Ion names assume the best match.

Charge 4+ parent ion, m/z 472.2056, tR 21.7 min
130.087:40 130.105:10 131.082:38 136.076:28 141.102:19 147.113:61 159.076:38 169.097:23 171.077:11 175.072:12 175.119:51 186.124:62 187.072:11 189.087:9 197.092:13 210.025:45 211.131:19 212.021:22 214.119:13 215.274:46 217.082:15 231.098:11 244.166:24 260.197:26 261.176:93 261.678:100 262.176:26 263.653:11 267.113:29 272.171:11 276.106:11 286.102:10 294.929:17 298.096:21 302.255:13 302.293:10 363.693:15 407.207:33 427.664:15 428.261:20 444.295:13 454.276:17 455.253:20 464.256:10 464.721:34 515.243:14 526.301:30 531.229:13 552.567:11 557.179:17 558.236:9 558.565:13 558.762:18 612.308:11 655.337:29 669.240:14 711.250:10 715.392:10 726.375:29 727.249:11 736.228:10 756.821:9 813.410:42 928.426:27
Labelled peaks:
147.113,y1 +K
260.197,y2 +I
526.301,y4 +HE
263.653,y4++
655.337,y5 +E
726.375,y6 +A
363.693,y6++
813.410,y7 +S
407.207,y7++
928.426,y8 +D
464.721,y8++
515.243,y9++ +T
558.762,y10++ +S
756.821,y14++
558.236,y15+++ +C[Carbamidomethyl]
214.119,b2 +NV
130.087,y1-NH3
197.092,b2-NH3
276.106,b5-NH3++
186.124,a2
558.565,y15+++ isotope
Interpretation: NVC[Carbamidomethyl]HGSDSTDSAEHEIK - almost certain, 99%
Mods: carbamidomethylation on C3; Formula: C74H116N24O32S; Precursor mass error: +1.3 ppm; Explained intensity: 36%; Backbone bonds with an ion: 11 of 16; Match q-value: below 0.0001; Source protein: nucleoside-diphosphate kinase (Esi_0039_0135, D7G016); Protein positions: 106-122; Measured neutral mass: 1884.793 Da

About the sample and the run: Species sampled: Ectocarpus siliculosus. The sample: strain: Ec32; material: histones from isolated nuclei; extract: acid-extracted histones, SDS-PAGE gel band, protease digest. Proteins were digested with trypsin. Recorded with HCD fragmentation (instrument: Q Exactive HF-X).